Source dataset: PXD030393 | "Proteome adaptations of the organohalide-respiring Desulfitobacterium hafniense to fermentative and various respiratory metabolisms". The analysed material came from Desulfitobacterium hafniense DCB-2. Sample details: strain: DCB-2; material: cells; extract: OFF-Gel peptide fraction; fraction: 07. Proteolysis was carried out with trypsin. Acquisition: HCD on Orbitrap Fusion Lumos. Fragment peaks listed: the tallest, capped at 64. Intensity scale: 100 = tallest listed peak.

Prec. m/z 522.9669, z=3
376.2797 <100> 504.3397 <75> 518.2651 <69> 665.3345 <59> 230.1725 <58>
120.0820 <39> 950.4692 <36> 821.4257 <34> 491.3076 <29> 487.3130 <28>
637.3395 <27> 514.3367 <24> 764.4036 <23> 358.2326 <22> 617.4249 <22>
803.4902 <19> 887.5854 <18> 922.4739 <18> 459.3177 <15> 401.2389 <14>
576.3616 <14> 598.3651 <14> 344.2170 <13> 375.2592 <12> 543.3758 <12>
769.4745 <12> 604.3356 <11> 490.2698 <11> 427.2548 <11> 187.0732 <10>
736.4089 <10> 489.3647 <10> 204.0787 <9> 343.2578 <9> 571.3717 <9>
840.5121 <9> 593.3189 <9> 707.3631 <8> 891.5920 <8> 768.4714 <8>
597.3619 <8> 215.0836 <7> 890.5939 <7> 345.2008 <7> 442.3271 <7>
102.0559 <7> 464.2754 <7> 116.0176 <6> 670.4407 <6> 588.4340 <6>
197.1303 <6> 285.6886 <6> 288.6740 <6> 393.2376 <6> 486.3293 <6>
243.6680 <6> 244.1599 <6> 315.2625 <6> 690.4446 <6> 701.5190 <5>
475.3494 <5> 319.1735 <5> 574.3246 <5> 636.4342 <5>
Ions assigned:
immonium E 102.0559
immonium F 120.0820
int(GE) 187.0732
intact tag 230.1725
y2-NH3^2 244.1599
b1 358.2326
y1 376.2797
y2-H2O 486.3293
y2-NH3 487.3130
a2 490.2698
y2 504.3397
b2 518.2651
y3 617.4249
a3 637.3395
b3 665.3345
a4 736.4089
b4 764.4036
y5 803.4902
b5 821.4257
a6 922.4739
b6 950.4692
Possible identities:
1) (+229.16)-QC(+57.02)FVGEIQK(+229.16): high
Share of listed intensity explained: 63%
Bonds covered: 8 of 8
From protein: Large ribosomal subunit protein bL25 (rplY, B8FW28)
Protein's organism: Desulfitobacterium hafniense
Observed mass: 1565.879 Da
Residues whose order the peaks leave open: none